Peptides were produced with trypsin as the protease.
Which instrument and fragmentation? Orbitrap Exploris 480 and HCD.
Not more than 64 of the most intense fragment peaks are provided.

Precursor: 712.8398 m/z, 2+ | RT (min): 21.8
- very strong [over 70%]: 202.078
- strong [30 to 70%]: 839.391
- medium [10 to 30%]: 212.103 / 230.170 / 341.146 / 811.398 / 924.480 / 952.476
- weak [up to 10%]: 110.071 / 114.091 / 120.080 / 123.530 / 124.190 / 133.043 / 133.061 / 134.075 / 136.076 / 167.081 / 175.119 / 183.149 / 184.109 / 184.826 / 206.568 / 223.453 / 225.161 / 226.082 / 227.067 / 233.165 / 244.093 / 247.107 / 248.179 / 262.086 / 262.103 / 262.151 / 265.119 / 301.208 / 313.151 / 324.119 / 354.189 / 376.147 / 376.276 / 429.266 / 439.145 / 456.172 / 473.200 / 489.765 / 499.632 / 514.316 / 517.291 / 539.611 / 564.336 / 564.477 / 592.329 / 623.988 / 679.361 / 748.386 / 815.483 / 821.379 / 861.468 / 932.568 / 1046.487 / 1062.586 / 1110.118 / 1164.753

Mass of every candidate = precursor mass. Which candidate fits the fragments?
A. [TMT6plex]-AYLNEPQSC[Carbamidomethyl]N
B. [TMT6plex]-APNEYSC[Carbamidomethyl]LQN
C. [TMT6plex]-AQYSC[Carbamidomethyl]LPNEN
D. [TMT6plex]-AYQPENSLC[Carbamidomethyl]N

C, which is [TMT6plex]-AQYSC[Carbamidomethyl]LPNEN. Looking at matched b and y ions, we get 2 for A, 2 for B, 10 for C and 3 for D.

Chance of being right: 0.99
Explained peaks: {"133.061": "y1", "262.103": "y2", "376.147": "y3", "473.200": "y4", "301.208": "b1", "429.266": "b2", "592.329": "b3", "679.361": "b4", "839.391": "b5", "952.476": "b6", "244.093": "y2-H2O", "456.172": "y4-NH3", "821.379": "b5-H2O", "564.336": "a3", "811.398": "a5", "924.480": "a6", "341.146": "int(PNE)", "133.043": "C(cam) immonium", "136.076": "Y immonium", "230.170": "intact tag"}